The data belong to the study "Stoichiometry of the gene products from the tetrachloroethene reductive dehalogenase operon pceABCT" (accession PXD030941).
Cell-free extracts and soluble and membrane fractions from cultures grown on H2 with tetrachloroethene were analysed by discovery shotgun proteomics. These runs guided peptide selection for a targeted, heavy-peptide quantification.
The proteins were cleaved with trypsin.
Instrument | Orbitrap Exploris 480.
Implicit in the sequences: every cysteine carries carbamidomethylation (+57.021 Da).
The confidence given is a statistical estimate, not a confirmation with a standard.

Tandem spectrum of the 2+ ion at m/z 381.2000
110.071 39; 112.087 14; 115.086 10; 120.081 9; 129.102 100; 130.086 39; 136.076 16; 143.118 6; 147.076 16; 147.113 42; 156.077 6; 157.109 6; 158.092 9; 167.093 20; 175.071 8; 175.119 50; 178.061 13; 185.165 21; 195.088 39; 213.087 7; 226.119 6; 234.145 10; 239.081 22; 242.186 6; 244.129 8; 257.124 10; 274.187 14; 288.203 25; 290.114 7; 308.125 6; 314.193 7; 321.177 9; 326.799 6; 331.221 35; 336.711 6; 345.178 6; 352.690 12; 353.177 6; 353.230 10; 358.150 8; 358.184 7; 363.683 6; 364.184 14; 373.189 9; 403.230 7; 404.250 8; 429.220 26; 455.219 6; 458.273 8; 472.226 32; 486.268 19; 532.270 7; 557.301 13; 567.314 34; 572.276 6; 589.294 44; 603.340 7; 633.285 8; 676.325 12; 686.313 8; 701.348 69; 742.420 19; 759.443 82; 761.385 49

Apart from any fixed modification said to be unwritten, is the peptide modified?
No, there is none to report.

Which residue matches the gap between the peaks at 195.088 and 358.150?
Between the peaks lies a gap of 163.062, matching tyrosine (Y), for which the residue mass is 163.063.

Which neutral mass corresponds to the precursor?
In daltons, 760.385, from (m/z − 1.00728) × 2.

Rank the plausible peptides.
GHYSGLK, 98%

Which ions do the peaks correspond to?
147.113 -> y1; 404.250 -> y4; 567.314 -> y5; 352.690 -> y6^2+; 195.088 -> b2; 358.150 -> b3; 129.102 -> y1-H2O; 130.086 -> y1-NH3; 242.186 -> y2-H2O; 167.093 -> a2; 290.114 -> int YSG-H2O; 308.125 -> int YSG; 110.071 -> imm H; 136.076 -> imm Y
Apparently also in the isolation window: SSGEDLR [z=2] - 175.071 -> b2; 175.119 -> y1; 288.203 -> y2; 403.230 -> y3; 532.270 -> y4; 589.294 -> y5; 676.325 -> y6